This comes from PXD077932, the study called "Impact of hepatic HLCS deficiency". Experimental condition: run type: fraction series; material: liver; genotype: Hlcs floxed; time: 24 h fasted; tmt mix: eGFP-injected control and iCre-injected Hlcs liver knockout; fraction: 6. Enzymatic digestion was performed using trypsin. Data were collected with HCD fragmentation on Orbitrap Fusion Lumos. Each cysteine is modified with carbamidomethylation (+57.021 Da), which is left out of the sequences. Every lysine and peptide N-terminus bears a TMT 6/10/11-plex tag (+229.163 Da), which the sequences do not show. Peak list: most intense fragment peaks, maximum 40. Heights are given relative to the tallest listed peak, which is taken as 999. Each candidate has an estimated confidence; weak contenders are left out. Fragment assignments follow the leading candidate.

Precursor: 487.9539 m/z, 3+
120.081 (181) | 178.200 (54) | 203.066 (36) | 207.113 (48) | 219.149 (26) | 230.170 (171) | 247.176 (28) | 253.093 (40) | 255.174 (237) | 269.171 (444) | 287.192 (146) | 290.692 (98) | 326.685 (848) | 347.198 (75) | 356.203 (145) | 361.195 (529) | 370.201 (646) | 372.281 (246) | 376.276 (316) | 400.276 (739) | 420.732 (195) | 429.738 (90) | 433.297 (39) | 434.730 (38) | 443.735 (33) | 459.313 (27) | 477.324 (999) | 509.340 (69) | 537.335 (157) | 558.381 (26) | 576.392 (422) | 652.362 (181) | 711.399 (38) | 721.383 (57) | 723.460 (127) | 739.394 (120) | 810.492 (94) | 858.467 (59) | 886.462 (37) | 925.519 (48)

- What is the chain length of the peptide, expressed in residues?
  Number of residues: 9.

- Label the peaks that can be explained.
  y1 +K	376.276
y2 +T	477.324
y3 +V	576.392
y4 +F	723.460
y5 +S	810.492
y6 +D	925.519
b1 +G	287.192
b2 +I	400.276
b3 +H	537.335
b3++	269.171
b4 +D	652.362
b4++	326.685
b5 +S	739.394
b5++	370.201
b6 +F	886.462
b6++	443.735
y2-H2O	459.313
y3-H2O	558.381
b5-H2O	721.383
b5-H2O++	361.195
b6-H2O++	434.730
a2	372.281
a3	509.340
a5	711.399
a6	858.467
DS internal	203.066
HD internal	253.093
imm F	120.081
intact tag	230.170

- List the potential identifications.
  - GIHDSFVTK [almost certain]

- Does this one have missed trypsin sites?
  No.

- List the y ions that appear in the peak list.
  y1, y2, y3, y4, y5 and y6.